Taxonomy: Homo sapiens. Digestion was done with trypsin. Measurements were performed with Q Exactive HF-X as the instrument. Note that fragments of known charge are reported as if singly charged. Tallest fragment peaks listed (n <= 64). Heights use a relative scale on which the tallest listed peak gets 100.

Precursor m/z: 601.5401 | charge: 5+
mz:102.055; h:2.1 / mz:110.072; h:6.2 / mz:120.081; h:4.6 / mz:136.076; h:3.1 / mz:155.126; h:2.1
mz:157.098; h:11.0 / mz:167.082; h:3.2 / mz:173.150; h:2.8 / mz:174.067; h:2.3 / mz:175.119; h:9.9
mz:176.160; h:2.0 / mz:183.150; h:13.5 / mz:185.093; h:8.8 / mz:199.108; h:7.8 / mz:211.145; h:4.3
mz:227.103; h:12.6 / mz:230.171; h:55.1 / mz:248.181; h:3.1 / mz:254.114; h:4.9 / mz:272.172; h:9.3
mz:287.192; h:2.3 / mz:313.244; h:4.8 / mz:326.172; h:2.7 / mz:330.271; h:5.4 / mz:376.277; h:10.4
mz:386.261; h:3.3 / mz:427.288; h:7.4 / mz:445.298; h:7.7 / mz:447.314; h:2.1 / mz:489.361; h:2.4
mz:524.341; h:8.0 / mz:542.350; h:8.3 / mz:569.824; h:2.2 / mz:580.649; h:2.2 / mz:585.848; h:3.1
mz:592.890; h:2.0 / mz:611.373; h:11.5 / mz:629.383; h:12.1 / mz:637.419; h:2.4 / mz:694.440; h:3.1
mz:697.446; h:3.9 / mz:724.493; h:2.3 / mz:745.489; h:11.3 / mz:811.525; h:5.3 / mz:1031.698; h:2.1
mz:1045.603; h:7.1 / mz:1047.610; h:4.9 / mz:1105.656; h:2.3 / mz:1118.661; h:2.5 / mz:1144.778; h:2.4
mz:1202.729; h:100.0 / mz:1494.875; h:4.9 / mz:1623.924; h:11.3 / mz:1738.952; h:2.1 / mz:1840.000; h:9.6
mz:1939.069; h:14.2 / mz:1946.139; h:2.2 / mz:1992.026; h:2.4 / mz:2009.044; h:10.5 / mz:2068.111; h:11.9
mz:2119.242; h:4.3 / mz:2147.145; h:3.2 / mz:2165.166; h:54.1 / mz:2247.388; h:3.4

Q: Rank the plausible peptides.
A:
1. SPSK[+229.1629]PLPEVTDEYK[+229.1629]NDVK[+229.1629]NR: 0.99

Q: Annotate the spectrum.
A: 230.171 (tag ion), 2165.166 (y14), 1939.069 (y12), 629.383 (b4), 2068.111 (y13), 611.373 (b4-H2O), 745.489 (y4), 1623.924 (y9), 157.098 (a2), 175.119 (y1), 1840.000 (y11), 185.093 (b2), 542.350 (internal PSK[+229.1629]), 524.341 (internal PSK[+229.1629]-H2O), 1494.875 (y8), 254.114 (b3-H2O), 1047.610 (b8-H2O), 167.082 (b2-H2O), 2147.145 (y14-H2O), 136.076 (imm Y), 326.172 (internal PEV), 1738.952 (y10), 102.055 (imm E)

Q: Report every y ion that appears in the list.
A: y1, y4, y8, y9, y10, y11, y12, y13 and y14.

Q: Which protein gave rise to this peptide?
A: Lupus La protein (SSB, P05455), residues 92 to 111.

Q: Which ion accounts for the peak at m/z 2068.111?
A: Assignment for m/z 2068.111: y13, i.e. the last 13 residues (EVTDEYKNDVKNR), charge 1+.